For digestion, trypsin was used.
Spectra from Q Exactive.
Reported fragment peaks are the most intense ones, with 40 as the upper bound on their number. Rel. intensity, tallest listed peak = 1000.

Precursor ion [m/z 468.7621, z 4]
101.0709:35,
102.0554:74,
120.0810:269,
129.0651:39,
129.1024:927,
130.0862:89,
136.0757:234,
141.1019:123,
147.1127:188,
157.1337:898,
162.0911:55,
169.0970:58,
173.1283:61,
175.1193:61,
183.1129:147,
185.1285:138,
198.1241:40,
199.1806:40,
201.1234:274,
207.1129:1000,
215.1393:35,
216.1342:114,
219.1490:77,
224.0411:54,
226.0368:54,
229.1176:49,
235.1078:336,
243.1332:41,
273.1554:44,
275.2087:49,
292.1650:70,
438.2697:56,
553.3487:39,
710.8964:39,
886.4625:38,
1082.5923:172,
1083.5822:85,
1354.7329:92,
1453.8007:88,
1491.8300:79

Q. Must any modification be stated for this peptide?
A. Nope.

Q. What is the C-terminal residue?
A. It is lysine (K).

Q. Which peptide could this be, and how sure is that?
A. AISFVGSKPVGEYVYKK
Est. probability: 0.99

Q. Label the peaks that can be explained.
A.
m/z 147.11: y1
m/z 275.21: y2
m/z 438.27: y3
m/z 886.46: y7
m/z 1082.59: y9
m/z 1354.73: y12
m/z 1453.80: y13
m/z 185.13: b2
m/z 129.10: y1-H2O
m/z 130.09: y1-NH3
m/z 157.13: a2
m/z 273.16: int(GSK)
m/z 102.06: imm(E)
m/z 120.08: imm(F)
m/z 136.08: imm(Y)

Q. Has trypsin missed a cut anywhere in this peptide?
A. missed=1; after K16.

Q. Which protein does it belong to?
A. Malonate-semialdehyde dehydrogenase (iolA, P42412), residues 223 to 239.

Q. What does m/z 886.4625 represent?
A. Assignment for m/z 886.4625: y7, i.e. the last 7 residues (GEYVYKK), charge 1+.

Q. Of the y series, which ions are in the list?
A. y1, y2, y3, y7, y9, y12 and y13.